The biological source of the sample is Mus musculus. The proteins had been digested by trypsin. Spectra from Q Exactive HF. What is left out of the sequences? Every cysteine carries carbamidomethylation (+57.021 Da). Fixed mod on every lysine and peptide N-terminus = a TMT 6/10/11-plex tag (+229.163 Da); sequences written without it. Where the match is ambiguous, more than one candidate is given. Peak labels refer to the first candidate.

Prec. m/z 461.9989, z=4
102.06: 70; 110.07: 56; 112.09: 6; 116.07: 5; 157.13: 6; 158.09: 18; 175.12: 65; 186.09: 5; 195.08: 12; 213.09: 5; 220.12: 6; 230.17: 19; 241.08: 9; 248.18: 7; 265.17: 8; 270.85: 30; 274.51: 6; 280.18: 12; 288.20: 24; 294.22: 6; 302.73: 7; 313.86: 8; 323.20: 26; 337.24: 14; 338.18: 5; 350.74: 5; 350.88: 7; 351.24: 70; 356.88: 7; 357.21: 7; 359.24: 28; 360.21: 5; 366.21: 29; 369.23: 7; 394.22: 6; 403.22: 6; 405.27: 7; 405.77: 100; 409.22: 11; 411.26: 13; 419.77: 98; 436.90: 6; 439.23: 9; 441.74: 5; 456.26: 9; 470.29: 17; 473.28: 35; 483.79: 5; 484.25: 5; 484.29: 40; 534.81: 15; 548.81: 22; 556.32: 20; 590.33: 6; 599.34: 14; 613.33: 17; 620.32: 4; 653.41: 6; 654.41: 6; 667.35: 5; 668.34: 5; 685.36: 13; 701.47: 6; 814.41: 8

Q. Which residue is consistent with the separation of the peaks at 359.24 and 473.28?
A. For a gap of 114.04, the match is asparagine (N), with residue mass 114.04.

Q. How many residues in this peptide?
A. 11 residues in total.

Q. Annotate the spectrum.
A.
m/z 102.06: Imm-E
m/z 110.07: Imm-H
m/z 112.09: Imm-R-NH3
m/z 158.09: y1-NH3
m/z 175.12: y1
m/z 186.09: internal NA
m/z 230.17: whole tag
m/z 280.18: b3³⁺
m/z 288.20: y2
m/z 294.22: b1²⁺
m/z 323.20: b4³⁺
m/z 351.24: b2²⁺
m/z 359.24: y3
m/z 366.21: b5³⁺
m/z 409.22: b6³⁺
m/z 411.26: b3-NH3²⁺
m/z 419.77: b3²⁺
m/z 456.26: y4-NH3
m/z 473.28: y4
m/z 484.29: b4²⁺
m/z 548.81: b5²⁺
m/z 556.32: y5-CH4SO
m/z 613.33: b6²⁺
m/z 620.32: y5
m/z 685.36: y6-CH4SO
m/z 701.47: b2
m/z 814.41: y7-CH4SO

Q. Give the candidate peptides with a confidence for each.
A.
#1 KNHEEEM[+15.9949]NALR, firm, 99%

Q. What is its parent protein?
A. Keratin, type I cytoskeletal 17 (Krt17, Q9QWL7), residues 220 to 230; it is shared, with other genes numbering 3.

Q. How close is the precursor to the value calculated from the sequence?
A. Theoretical m/z 461.9977; mass error +2.6 ppm.

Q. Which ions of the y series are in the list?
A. y1, y2, y3, y4 and y5.